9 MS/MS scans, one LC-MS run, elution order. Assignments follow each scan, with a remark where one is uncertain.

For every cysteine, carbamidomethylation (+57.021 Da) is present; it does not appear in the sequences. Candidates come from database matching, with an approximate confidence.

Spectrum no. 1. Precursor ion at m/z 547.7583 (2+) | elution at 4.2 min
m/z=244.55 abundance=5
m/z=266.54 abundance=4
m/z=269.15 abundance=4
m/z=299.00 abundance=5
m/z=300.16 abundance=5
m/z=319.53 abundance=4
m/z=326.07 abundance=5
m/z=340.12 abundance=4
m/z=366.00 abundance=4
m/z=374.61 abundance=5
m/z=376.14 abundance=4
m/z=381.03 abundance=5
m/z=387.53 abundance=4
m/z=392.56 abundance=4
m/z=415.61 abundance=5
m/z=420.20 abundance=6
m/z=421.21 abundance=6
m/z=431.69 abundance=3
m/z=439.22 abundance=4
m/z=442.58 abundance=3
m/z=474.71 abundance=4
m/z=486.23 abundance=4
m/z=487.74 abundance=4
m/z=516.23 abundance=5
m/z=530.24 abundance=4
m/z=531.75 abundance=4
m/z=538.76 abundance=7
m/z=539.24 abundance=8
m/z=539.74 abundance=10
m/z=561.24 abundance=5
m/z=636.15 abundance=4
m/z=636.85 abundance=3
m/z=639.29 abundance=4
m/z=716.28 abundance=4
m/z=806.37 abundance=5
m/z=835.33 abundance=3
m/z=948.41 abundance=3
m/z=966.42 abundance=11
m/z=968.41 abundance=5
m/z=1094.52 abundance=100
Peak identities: -
Proposed peptide: unknown

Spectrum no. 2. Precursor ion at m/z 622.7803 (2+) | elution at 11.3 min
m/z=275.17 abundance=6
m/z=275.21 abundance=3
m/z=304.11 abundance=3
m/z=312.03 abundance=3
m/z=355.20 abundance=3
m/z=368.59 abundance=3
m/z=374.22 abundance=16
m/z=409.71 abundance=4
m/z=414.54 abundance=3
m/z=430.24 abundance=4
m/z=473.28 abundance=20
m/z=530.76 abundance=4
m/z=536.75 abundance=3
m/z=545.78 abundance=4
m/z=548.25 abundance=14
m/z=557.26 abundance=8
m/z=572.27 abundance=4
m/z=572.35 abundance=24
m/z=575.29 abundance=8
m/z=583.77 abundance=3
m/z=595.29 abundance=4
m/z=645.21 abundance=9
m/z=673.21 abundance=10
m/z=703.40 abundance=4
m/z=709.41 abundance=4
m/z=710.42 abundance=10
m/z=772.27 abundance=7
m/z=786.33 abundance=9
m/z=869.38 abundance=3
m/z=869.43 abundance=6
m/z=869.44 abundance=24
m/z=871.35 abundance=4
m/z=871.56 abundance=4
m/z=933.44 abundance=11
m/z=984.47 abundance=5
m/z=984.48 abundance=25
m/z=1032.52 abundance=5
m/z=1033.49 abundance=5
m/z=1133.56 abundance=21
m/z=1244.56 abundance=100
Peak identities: -
Proposed peptide: unidentified

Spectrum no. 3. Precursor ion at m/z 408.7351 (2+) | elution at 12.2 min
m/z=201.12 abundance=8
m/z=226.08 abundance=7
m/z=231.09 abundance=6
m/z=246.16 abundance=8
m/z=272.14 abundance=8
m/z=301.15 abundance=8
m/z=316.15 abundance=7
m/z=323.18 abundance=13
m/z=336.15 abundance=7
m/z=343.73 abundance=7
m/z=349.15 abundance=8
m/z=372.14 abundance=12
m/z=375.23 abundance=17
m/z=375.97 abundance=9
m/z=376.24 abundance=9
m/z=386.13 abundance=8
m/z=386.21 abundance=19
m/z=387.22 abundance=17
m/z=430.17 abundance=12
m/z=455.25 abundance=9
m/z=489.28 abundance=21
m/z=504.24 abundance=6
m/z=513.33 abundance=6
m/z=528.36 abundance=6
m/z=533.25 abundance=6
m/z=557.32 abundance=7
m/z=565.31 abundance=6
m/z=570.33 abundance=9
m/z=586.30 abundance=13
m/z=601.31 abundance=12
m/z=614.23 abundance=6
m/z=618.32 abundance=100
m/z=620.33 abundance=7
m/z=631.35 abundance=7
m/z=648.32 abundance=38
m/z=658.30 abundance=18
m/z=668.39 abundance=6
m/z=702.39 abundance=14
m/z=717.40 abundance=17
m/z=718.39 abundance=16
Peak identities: 375.23 = y3 +LSR, 489.28 = y4 +N, 618.32 = y5 +E, 717.40 = y6 +V, 301.15 = y5-NH3++
Proposed peptide: VVENLSR 0.75

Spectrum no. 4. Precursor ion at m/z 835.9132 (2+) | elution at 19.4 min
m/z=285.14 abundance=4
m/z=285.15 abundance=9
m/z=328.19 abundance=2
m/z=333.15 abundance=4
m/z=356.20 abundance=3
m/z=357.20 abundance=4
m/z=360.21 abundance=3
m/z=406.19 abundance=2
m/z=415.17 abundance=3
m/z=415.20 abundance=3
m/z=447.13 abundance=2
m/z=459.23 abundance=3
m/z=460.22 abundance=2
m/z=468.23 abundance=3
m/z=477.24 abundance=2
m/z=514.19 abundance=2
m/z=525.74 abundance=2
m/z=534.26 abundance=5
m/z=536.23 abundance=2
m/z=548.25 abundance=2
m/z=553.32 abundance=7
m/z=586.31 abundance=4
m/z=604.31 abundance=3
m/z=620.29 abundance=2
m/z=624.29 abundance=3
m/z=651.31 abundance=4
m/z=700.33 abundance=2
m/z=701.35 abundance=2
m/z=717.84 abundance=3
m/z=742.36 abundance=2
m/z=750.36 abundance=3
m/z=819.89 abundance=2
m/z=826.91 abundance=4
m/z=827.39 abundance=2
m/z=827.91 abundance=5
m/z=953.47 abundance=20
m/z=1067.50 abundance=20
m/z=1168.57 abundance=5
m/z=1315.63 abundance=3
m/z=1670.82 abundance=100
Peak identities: -
Proposed peptide: no confident match

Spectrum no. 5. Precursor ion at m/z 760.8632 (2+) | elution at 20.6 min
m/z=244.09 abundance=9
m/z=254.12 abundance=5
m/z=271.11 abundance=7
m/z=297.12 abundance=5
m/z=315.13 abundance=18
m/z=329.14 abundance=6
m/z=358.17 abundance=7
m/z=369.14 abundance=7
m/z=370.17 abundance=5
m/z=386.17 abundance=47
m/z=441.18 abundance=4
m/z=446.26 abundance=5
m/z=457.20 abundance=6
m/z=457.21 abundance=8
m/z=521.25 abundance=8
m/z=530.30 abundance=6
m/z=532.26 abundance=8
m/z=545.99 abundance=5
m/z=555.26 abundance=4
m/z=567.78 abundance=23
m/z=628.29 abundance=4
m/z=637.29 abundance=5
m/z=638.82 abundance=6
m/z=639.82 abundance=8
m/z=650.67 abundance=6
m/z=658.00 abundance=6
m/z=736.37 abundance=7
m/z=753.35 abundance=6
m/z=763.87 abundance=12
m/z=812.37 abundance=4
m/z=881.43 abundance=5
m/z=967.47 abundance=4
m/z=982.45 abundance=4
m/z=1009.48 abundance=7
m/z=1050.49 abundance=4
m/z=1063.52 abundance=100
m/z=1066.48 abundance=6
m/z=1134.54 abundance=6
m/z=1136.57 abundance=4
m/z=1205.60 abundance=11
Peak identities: 521.25 = y4, 1063.52 = y10, 532.26 = y10++, 1134.54 = y11 +A, 567.78 = y11++, 1205.60 = y12 +A, 638.82 = y13++ +A, 244.09 = b2 +DQ, 315.13 = b3 +A, 386.17 = b4 +A, 457.21 = b5 +A, 297.12 = b3-H2O, 369.14 = b4-NH3, 982.45 = b11-NH3, 358.17 = a4
Proposed peptide: DQAAAPSSTGISQMR via the M+1 peak 0.85

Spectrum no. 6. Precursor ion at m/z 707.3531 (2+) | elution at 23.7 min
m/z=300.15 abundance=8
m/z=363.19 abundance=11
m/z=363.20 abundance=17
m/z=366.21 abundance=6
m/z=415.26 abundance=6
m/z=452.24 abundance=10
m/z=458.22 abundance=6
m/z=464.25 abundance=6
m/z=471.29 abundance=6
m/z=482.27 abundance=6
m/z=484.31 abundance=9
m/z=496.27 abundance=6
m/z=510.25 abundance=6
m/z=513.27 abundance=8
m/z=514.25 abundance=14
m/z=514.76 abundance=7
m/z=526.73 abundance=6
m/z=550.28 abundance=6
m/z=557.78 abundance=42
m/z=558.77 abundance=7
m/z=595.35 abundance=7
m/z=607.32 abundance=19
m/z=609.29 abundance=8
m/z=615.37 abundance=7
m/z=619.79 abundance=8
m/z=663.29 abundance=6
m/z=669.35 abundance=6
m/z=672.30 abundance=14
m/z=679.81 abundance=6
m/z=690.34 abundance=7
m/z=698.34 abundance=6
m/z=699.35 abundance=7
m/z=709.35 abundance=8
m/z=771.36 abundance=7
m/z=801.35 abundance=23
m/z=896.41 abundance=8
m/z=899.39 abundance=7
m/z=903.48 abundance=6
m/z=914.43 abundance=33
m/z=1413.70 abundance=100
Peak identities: -
Proposed peptide: none found

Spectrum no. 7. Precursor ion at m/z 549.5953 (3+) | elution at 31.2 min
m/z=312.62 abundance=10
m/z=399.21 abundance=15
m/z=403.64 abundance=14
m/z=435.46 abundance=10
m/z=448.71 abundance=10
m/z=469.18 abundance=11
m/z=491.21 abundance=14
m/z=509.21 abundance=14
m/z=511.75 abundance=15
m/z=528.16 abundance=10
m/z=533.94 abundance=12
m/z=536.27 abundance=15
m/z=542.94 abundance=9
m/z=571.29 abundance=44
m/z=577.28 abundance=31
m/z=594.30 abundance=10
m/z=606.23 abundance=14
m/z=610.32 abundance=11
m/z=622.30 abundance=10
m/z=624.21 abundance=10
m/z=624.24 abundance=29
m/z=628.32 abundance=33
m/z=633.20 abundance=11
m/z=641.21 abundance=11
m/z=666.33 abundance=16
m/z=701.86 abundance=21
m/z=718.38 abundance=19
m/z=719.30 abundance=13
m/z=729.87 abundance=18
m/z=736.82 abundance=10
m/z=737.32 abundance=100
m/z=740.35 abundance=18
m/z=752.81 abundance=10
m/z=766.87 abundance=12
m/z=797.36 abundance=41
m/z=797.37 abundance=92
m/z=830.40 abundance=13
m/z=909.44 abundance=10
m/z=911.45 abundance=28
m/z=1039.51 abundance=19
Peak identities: -
Proposed peptide: unknown

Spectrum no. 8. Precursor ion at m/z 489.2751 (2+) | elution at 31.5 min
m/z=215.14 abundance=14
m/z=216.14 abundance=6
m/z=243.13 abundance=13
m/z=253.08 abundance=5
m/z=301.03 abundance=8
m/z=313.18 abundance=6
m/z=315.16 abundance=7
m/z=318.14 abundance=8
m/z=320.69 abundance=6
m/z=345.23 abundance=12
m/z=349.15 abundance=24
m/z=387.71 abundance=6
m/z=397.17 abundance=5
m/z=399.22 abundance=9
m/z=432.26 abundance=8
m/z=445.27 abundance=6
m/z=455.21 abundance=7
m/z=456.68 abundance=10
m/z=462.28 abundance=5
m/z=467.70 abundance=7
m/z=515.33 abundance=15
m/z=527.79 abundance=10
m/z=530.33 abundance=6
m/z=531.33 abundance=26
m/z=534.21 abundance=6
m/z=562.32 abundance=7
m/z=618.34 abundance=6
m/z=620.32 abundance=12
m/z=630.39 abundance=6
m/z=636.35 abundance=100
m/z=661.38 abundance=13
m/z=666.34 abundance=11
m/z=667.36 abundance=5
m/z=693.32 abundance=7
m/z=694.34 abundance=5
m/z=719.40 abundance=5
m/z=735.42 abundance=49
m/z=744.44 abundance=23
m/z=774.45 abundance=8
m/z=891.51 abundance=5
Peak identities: 432.26 = y4, 636.35 = y6 +FG, 735.42 = y7 +V, 243.13 = b2 +EL, 618.34 = y6-H2O, 215.14 = a2
Proposed peptide: ELVFGGVTR 0.65
Further peaks fit a co-eluting peptide: SFNVVSLGR [z=2] - 345.23 = y3, 349.15 = b3, 531.33 = y5, 630.39 = y6, 744.44 = y7

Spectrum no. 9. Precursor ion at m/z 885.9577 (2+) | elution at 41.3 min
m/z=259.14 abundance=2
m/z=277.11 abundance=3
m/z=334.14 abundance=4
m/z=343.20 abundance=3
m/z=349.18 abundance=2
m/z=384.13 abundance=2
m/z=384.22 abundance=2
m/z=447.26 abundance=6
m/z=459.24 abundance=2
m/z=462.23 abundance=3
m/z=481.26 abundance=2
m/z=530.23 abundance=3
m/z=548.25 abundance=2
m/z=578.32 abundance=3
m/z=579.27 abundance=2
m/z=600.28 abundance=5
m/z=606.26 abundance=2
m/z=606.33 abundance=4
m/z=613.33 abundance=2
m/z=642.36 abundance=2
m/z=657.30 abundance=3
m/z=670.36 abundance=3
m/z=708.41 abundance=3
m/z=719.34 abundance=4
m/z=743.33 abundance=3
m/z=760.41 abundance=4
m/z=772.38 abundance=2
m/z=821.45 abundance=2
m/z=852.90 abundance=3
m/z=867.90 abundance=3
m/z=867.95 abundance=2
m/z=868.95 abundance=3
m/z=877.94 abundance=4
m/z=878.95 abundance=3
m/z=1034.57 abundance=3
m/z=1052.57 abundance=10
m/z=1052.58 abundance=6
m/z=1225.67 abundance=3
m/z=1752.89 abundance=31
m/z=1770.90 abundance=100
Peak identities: -
Proposed peptide: not identified

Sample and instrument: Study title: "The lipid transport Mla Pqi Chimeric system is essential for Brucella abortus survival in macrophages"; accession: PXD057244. Organism(s): Brucella abortus. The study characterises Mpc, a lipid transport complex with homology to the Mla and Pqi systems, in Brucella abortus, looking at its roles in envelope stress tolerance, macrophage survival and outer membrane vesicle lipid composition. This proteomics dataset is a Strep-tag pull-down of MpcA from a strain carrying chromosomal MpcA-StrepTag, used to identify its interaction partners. Cells lysed with DDM buffer and sonicated; avidin blocking; MpcA-StrepTag affinity purification on MagStrep XT beads; FASP tryptic digestion; LC-MS/MS on a timsTOF Pro. Sample details: material: cell lysate; extract: Strep-tag affinity pull-down of MpcA (MagStrep XT beads). Protein digestion was performed with trypsin. Mass spectrometer used: timsTOF Pro.